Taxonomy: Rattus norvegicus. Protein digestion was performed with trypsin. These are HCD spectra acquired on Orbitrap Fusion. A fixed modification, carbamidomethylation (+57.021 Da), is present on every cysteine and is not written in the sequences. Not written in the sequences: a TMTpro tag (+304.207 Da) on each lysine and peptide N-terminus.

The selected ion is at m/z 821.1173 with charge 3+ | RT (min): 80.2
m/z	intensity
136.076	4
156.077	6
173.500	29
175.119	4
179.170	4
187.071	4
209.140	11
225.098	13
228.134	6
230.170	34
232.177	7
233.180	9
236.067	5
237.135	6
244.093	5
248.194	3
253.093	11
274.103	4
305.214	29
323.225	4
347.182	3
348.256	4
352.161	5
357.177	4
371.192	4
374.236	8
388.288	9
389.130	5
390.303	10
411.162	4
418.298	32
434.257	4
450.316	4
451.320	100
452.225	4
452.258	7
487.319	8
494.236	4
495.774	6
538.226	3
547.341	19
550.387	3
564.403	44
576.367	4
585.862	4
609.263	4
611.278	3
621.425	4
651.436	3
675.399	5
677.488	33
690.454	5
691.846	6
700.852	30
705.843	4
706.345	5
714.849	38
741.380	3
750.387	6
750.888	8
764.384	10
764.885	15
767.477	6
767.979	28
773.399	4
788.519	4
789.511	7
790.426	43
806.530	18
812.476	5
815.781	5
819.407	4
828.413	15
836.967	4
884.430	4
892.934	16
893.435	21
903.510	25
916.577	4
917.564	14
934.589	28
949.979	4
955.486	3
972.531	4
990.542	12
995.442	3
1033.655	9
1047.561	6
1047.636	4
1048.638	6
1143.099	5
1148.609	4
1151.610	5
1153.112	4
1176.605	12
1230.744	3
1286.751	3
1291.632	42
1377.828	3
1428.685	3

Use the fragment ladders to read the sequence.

Precursor at m/z 821.1173 and 3+, hence neutral mass 2460.330 Da.

Start at 19.018 (water plus a proton) and follow the y series from the C-terminus:
y1 451.320: +432.302 = K(+304.21)
y2 564.403: +113.083 = L/I
y3 677.488: +113.085 = L/I
y4 806.530: +129.042 = E
y5 934.589: +128.059 = Q
y6 1033.655: +99.066 = V
How far from the last y ion to MH+? 1427.68 = a gap (residues unknown)

For the b series, read from the N-terminus and start from a proton (1.007):
b1 418.298: +417.291 = L/I with the terminal +304.21
b2 547.341: +129.043 = E
b3 675.399: +128.058 = Q
b4 790.426: +115.027 = D
b5 903.510: +113.084 = L/I
b6 990.542: +87.032 = S
b7 1047.561: +57.019 = G
b8 1176.605: +129.044 = E
b9 1291.632: +115.027 = D
b10 1428.685: +137.053 = H

Assigned peptide LEQDLSGEDHVQELLK, theoretical mass 2460.336 Da. The masses do not tell L from I, so that choice is not read from the ladders.

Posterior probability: 99%
Matched peaks:
451.320,y_1
564.403,y_2
790.426,b_4
1291.632,b_9
714.849,b_10^2
677.488,y_3
418.298,b_1
305.214,tag ion
934.589,y_5
903.510,b_5
893.435,b_13^2 iso1
547.341,b_2
806.530,y_4
892.934,b_13^2
828.413,b_12^2
764.885,b_11^2 iso1
917.564,y_5-NH3
225.098,internal DH-CO
1176.605,b_8
990.542,b_6
253.093,internal DH
209.140,internal HV-CO
764.384,b_11^2
390.303,a_1
1033.655,y_6
789.511,y_4-NH3
237.135,internal HV
1047.561,b_7
228.134,internal VQ
675.399,b_3
389.130,internal SGED
352.161,internal DHV
244.093,internal QD
706.345,b_10-H2O^2 iso1
773.399,b_4-NH3
819.407,b_12-H2O^2
585.862,y_7^2
916.577,y_5-H2O
371.192,internal QEL
705.843,b_10-H2O^2
788.519,y_4-H2O
357.177,internal QDL
1148.609,a_8
187.071,internal GE
274.103,internal SGE
972.531,b_6-H2O
494.236,internal HVQE
1428.685,b_10